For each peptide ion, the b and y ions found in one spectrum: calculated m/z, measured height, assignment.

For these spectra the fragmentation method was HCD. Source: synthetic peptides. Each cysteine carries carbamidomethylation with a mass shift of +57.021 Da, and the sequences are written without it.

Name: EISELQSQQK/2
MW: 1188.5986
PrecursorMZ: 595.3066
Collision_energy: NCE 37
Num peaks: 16
147.113 14 y1
243.134 27 b2
275.171 30 y2
309.664 1 y5++
330.166 26 b3
366.206 2 y6++
403.230 13 y3
459.209 6 b4
490.262 100 y4
572.293 1 b5
618.321 40 y5
700.351 1 b6
731.405 50 y6
860.447 14 y7
947.479 60 y8
1060.563 1 y9

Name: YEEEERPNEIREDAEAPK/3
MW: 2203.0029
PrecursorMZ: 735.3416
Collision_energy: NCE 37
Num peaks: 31
147.113 25 y1
244.166 81 y2
293.113 15 b2
315.203 14 y3
422.156 4 b3
444.245 1 y4
458.230 1 y8++
514.772 9 y9++
515.282 10 y5
551.198 1 b4
588.744 1 b9++
630.309 1 y6
684.841 4 y12++
723.336 5 b11++
759.352 1 y7
762.892 3 y13++
787.858 3 b12++
827.413 3 y14++
836.342 9 b6
845.371 48 b13++
880.890 13 b14++
891.935 3 y15++
945.411 100 b15++
956.456 6 y16++
980.930 33 b16++
1020.977 5 y17++
1028.537 1 y9
1047.438 2 b8
1176.480 10 b9
1289.564 2 b10
1368.675 1 y12

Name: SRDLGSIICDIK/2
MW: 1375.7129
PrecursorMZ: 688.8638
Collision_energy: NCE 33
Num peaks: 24
147.113 36 y1
244.140 3 b2
260.197 52 y2
359.167 7 b3
365.198 3 b7++
375.224 8 y3
421.740 3 b8++
472.251 3 b4
501.755 1 b9++
529.273 2 b5
535.254 16 y4
559.269 3 b10++
616.305 10 b6
648.339 7 y5
729.389 33 b7
761.423 1 y6
842.473 28 b8
848.455 2 y7
905.476 6 y8
1002.504 6 b9
1018.560 3 y9
1117.531 100 b10
1133.587 5 y10
1230.615 12 b11

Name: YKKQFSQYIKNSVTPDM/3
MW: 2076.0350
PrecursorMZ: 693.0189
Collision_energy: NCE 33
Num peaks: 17
150.058 39 y1
265.085 16 y2
292.166 10 b2
362.138 100 y3
420.261 4 b3
463.186 11 y4
537.274 4 b8++
548.319 8 b4
695.388 8 b5
758.401 8 b12++
807.936 11 b13++
858.459 27 b14++
891.424 5 y8
910.478 8 b7
964.499 9 b16++
1073.542 5 b8
1186.625 10 b9

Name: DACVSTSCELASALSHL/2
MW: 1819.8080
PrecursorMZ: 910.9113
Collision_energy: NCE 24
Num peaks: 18
132.102 9 y1
269.161 11 y2
347.102 100 b3
356.193 19 y3
446.170 45 b4
469.277 21 y4
533.202 19 b5
540.314 26 y5
627.346 50 y6
698.383 41 y7
811.467 24 y8
817.879 27 y15++
940.510 15 y9
1100.541 42 y10
1123.439 16 b10
1187.573 40 y11
1288.620 25 y12
1375.652 54 y13

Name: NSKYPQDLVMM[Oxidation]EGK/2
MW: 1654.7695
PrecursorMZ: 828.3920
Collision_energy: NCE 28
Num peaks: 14
147.113 7 y1
204.134 7 y2
330.177 19 b3
480.212 7 y4
493.241 62 b4
582.275 6 y10++
611.253 11 y5
710.321 10 y6
727.855 16 y12++
771.371 8 y13++
823.405 6 y7
1045.531 6 b9
1163.543 100 y10
1326.607 35 y11

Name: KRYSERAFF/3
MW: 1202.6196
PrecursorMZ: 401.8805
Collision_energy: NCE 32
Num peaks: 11
166.086 100 y1
313.155 9 y2
410.725 70 b6++
446.243 27 b7++
519.778 31 b8++
538.270 34 y8++
540.293 16 y4
664.341 16 b5
669.336 12 y5
756.367 13 y6
919.431 9 y7

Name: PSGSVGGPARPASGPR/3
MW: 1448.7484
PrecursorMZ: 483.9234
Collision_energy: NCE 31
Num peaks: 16
175.119 2 y1
185.092 7 b2
242.114 2 b3
272.172 1 y2
329.146 3 b4
428.214 1 b5
433.728 1 b10++
454.757 1 y9++
483.267 6 y10++
511.778 23 y11++
517.773 1 b12++
561.312 10 y12++
584.315 4 y6
604.828 8 y13++
633.339 53 y14++
676.855 100 y15++

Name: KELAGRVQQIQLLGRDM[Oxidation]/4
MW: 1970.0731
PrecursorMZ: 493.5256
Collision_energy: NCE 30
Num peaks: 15
166.053 27 y1
304.147 12 y5++
437.181 3 y3
441.761 16 b8++
442.266 8 b4
493.300 12 b13+++
494.203 100 y4
505.791 77 b9++
562.333 68 b10++
607.287 62 y5
626.362 72 b11++
682.904 31 b12++
720.371 44 y6
848.429 8 y7
1010.574 4 b9

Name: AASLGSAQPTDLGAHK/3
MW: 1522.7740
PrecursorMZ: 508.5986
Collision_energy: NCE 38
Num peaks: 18
143.081 39 b2
147.113 16 y1
230.114 23 b3
284.172 25 y2
343.198 2 b4
355.209 8 y3
371.198 4 y7++
412.230 21 y4
419.725 13 y8++
487.251 2 b6
525.314 27 y5
591.299 3 y12++
640.341 14 y6
741.389 17 y7
838.442 100 y8
966.500 3 y9
1037.537 3 y10
1181.591 4 y12

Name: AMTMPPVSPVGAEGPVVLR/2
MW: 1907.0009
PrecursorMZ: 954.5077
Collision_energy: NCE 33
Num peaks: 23
175.119 2 y1
203.085 5 b2
288.203 1 y2
304.133 17 b3
387.271 1 y3
435.173 1 b4
547.322 2 y11++
583.393 1 y5
590.838 2 y12++
640.414 7 y6
688.898 3 y14++
737.425 100 y15++
769.457 2 y7
802.945 1 y16++
815.379 1 b8
840.494 1 y8
897.515 5 y9
996.584 2 y10
1093.636 23 y11
1180.668 13 y12
1279.737 3 y13
1376.790 12 y14
1473.842 22 y15

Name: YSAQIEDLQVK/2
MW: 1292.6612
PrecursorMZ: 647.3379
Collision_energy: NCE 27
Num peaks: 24
147.113 15 y1
246.181 17 y2
251.103 54 b2
322.140 8 b3
366.200 1 y6++
374.240 13 y3
422.742 2 y7++
450.198 36 b4
486.772 10 y8++
487.324 20 y4
522.290 12 y9++
563.282 12 b5
565.806 3 y10++
602.351 25 y5
692.325 2 b6
731.393 97 y6
807.352 3 b7
844.477 100 y7
920.436 2 b8
972.536 30 y8
1043.573 41 y9
1048.495 2 b9
1130.605 23 y10
1147.563 1 b10

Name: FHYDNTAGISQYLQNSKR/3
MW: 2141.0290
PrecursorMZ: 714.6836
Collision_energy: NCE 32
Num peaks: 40
175.119 20 y1
285.135 100 b2
303.214 3 y2
316.677 3 y5++
373.219 9 y6++
389.661 1 b6++
390.246 10 y3
425.180 3 b7++
448.198 19 b3
453.691 5 b8++
454.751 10 y7++
504.289 25 y4
518.780 3 y8++
553.749 6 b10++
562.296 18 y9++
563.225 5 b4
617.778 1 b11++
618.838 1 y10++
632.347 54 y5
647.349 9 y11++
677.268 6 b5
682.868 6 y12++
699.310 4 b12++
733.392 5 y13++
745.432 56 y6
778.315 13 b6
790.413 8 y14++
847.926 11 y15++
849.353 11 b7
906.374 56 b8
908.495 54 y7
929.458 40 y16++
1019.458 17 b9
1036.553 22 y8
1123.585 52 y9
1234.549 6 b11
1236.670 4 y10
1293.691 15 y11
1364.728 3 y12
1397.612 3 b12

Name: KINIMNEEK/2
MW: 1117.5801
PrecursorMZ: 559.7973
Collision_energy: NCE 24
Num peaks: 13
147.113 32 y1
242.186 20 b2
276.155 35 y2
469.313 13 b4
495.750 3 y8++
519.241 5 y4
600.354 4 b5
650.281 27 y5
763.365 17 y6
843.439 37 b7
877.408 100 y7
972.482 22 b8
990.492 77 y8